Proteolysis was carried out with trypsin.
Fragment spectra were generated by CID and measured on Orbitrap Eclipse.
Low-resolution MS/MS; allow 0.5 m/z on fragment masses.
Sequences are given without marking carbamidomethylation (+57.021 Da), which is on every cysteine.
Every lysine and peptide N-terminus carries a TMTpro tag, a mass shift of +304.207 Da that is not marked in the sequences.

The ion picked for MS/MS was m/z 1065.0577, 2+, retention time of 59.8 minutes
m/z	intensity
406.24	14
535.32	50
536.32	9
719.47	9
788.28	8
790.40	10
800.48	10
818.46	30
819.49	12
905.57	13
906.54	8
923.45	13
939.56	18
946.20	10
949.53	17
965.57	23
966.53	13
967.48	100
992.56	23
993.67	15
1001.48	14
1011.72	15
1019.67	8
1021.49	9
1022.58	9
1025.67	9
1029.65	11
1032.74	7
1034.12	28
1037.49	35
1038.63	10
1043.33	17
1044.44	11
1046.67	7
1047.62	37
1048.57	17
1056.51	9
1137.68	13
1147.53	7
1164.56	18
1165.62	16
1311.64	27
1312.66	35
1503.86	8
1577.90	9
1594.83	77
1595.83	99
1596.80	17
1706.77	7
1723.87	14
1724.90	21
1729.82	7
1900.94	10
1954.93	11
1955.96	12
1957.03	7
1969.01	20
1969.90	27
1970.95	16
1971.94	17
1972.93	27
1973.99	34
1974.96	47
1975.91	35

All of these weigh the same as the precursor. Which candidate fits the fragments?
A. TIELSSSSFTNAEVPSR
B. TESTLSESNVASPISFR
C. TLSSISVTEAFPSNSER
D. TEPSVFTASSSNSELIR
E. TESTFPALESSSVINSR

Answer: D

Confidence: 99%
Fragment assignments: y8 = 905.57 | y9 = 992.56 | y11 = 1164.56 | y15 = 1594.83 | y16 = 1723.87 | b1 = 406.24 | b2 = 535.32 | b4 = 719.47 | b6 = 965.57 | b8 = 1137.68 | b16 = 1954.93 | y10-NH3 = 1046.67 | y11-NH3 = 1147.53 | y16-NH3 = 1706.77 | a5 = 790.40 | b5-H2O or y7-H2O = 800.48 | y7 or b5 = 818.46 | y12 or b10 = 1311.64 | b2 M+1 = 536.32 | y8 M+1 = 906.54 | b6 M+1 = 966.53 | y9 M+1 = 993.67 | y11 M+1 = 1165.62 | b16 M+1 = 1955.96